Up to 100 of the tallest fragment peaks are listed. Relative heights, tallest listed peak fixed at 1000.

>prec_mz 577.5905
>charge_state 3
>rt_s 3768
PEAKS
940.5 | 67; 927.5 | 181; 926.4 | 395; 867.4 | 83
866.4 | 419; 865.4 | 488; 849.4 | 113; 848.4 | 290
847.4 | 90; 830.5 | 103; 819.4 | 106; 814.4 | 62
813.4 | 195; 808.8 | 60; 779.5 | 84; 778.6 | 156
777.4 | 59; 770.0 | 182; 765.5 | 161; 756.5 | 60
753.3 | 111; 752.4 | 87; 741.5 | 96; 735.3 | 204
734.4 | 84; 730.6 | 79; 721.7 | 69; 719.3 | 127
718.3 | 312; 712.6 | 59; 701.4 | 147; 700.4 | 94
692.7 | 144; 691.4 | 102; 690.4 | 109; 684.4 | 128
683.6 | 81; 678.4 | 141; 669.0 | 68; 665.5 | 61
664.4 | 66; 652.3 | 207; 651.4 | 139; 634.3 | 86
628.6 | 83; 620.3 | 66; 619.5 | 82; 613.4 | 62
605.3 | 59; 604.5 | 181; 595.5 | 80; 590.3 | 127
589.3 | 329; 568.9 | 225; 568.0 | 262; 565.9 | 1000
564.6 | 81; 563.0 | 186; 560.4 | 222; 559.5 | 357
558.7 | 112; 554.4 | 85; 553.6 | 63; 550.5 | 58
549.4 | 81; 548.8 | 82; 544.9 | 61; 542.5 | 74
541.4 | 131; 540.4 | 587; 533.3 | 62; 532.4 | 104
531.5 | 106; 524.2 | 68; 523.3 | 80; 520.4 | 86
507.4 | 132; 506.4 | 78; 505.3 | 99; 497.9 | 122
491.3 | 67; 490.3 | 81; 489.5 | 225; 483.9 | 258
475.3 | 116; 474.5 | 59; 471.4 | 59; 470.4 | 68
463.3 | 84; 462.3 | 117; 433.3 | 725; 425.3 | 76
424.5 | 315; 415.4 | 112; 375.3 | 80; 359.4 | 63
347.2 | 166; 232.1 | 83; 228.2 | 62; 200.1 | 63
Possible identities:
#1 SSNSFQ[+0.9840]TLFENQN[+0.9840]GR, 80%
#2 SSN[+0.9840]SFQTLFENQN[+0.9840]GR, 10%
Too few site-determining ions to place the modification firmly.
Observed mass: 1729.750 Da
Explained peaks, assuming the first: 232.1 [y2]; 347.2 [y3]; 433.3 [y7++]; 475.3 [y4]; 505.3 [b5-H2O]; 507.4 [b9++]; 523.3 [b5]; 540.4 [y9++]; 589.3 [y5]; 590.3 [y5 isotope]; 634.3 [b6-H2O]; 652.3 [b6]; 678.4 [y11++]; 700.4 [y6-H2O]; 701.4 [y6-NH3]; 718.3 [y6]; 719.3 [y6 isotope]; 735.3 [b7-H2O]; 753.3 [b7]; 770.0 [b14-H2O++ or y13-H2O++]; 848.4 [b8-H2O or y7-NH3]; 865.4 [y7]

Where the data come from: enzyme=trypsin. Instrument: LTQ Orbitrap Velos; fragmentation: CID. The fragment scans are low resolution (about ±0.5 m/z).